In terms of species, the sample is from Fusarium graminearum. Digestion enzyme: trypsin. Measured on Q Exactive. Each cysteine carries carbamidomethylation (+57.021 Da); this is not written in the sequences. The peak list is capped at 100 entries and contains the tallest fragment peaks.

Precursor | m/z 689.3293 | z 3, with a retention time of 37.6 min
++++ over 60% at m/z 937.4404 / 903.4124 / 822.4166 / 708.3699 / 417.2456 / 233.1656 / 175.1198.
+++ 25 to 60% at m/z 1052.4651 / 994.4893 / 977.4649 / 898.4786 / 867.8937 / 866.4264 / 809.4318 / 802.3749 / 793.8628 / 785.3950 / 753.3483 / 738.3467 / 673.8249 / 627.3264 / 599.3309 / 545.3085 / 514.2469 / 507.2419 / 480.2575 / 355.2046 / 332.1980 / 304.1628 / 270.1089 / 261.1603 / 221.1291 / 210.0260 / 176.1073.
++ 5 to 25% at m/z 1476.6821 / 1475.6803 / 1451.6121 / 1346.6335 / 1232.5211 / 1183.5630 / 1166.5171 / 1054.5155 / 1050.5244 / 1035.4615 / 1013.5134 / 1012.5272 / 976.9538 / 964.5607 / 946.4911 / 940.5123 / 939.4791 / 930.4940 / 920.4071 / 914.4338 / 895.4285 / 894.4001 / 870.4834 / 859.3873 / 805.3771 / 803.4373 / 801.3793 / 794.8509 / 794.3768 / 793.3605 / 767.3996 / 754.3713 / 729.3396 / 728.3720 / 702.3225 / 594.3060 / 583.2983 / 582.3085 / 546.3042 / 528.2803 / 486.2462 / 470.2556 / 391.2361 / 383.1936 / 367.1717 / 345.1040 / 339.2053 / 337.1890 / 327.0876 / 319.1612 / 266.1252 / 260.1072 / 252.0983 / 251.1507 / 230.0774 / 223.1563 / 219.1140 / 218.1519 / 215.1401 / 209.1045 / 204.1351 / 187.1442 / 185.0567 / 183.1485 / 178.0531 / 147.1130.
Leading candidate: LFAMQEYEDERLGEHAK (confidence 99%)
PTMs: none; Elemental formula: C90H136N24O30S; Calculated monoisotopic mass: 2064.9575 Da; Bond coverage: 12 of 16; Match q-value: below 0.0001; Source protein: Uncharacterized protein (FUG_LOCUS257747, A0A2H3G442); Protein positions: 321-337; Protein's organism: Gibberella zeae; Observed mass: 2064.966 Da; Order not fixed by the main ion series: E10-E14
Interpreted peaks:
m/z 233.17: a2
m/z 903.41: y15 2+
m/z 261.16: b2
m/z 867.89: y14 2+
m/z 332.20: b3
m/z 793.86: y13-NH3 2+
m/z 802.37: y13 2+
m/z 673.82: y11 2+
m/z 738.35: y12 2+
m/z 355.20: y3
m/z 1054.52: y9
m/z 793.36: y13-H2O 2+
m/z 976.95: y16 2+
m/z 147.11: y1
m/z 470.26: y8 2+
m/z 1346.63: y11
m/z 1476.68: y12 13C
m/z 218.15: y2
m/z 1475.68: y12
m/z 702.32: b6-H2O
m/z 859.39: y14-NH3 2+
m/z 894.40: y15-H2O 2+
m/z 729.34: y12-H2O 2+
m/z 1183.56: y10